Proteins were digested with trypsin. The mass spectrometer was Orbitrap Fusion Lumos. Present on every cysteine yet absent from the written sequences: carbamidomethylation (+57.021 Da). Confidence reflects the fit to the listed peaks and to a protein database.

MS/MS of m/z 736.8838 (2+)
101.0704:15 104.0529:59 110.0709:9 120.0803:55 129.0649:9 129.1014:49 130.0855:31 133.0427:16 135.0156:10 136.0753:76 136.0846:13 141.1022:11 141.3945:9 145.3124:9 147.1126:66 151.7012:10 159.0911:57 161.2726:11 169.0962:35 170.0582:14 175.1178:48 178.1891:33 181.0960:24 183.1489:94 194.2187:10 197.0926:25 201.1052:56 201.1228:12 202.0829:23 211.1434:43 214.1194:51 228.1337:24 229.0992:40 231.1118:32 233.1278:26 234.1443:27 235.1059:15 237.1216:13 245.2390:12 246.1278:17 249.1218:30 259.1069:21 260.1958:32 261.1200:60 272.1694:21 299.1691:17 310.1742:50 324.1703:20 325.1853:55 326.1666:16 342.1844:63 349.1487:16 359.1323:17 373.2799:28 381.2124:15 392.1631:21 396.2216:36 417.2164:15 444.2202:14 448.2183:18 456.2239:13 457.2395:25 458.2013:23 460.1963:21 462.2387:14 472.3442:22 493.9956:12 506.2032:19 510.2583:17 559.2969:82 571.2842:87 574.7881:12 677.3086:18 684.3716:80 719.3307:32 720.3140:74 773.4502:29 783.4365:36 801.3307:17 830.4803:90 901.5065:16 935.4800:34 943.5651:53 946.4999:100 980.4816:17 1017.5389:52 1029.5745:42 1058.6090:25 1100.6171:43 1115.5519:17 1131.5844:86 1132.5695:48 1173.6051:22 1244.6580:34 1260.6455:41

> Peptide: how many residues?
12 residues long.

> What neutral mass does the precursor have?
Multiplying (m/z − 1.00728) by 2 gives a neutral mass of 1471.753 Da.

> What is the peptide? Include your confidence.
1) MPLNAYVLNFYK (99%)

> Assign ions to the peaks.
  147.1126 y1
  310.1742 y2
  457.2395 y3
  571.2842 y4
  684.3716 y5
  783.4365 y6
  946.4999 y7
  1017.5389 y8
  1131.5844 y9
  1244.6580 y10
  229.0992 b2
  342.1844 b3
  456.2239 b4
  129.1014 y1-H2O
  130.0855 y1-NH3
  324.1703 b3-H2O
  201.1052 a2
  299.1691 LNA internal
  325.1853 PLN internal
  349.1487 NAY internal
  396.2216 PLNA internal
  448.2183 NAYV internal
  104.0529 imm. M
  120.0803 imm. F
  136.0753 imm. Y

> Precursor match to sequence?
Against the calculated m/z of 736.8840, the error is -0.2 ppm.

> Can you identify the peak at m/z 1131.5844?
Peak at m/z 1131.5844, assigned y9: the last 9 residues (NAYVLNFYK), charge 1+.